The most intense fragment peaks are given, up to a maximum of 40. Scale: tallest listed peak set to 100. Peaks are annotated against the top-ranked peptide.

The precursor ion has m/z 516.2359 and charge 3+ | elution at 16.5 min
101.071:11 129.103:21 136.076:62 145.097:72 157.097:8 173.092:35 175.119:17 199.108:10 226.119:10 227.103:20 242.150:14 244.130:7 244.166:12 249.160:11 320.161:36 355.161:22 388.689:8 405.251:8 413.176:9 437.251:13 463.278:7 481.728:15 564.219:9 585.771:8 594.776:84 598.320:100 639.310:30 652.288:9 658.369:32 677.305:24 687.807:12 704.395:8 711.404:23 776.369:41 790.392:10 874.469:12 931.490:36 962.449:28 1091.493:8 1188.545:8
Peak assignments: {"175.119": "y(1)", "437.251": "y(3)", "639.310": "y(5)", "320.161": "y(5)++", "776.369": "y(6)", "388.689": "y(6)++", "962.449": "y(7)", "481.728": "y(7)++", "1091.493": "y(8)", "1188.545": "y(9)", "594.776": "y(9)++", "652.288": "y(10)++", "687.807": "y(11)++", "173.092": "b(2)", "244.130": "b(3)", "585.771": "y(9)-H2O++", "226.119": "b(3)-H2O", "145.097": "a(2)", "199.108": "int. PE-CO", "227.103": "int. PE", "355.161": "int. AADP", "136.076": "imm(Y)"}
Leading candidate: TAADPEWHSDYVR - near certain
Modified residues: none; Precursor error: +0.7 ppm; Matched intensity: 61%; Backbone bonds with an ion: 9 of 12; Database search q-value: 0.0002; Protein: HPt domain-containing protein (VC_1080, Q9KT25); Position in protein: 81-93; Order not shown by the fragments: T1-A2, S9-D10, Y11-V12

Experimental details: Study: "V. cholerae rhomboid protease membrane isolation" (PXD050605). Sample organism: Vibrio cholerae O1 biovar El Tor str. N16961. Membrane fractions of Vibrio cholerae wild type, a glpG deletion mutant and an rssP insertion mutant were compared by label-free proteomics. The aim was to find proteins that need the rhomboid proteases GlpG or RssP for membrane localization. Sample details: strain: N16961; material: membrane fraction; fraction: gel band 10. The peptides result from digestion with trypsin. Measurements were performed with Orbitrap Fusion Lumos as the instrument.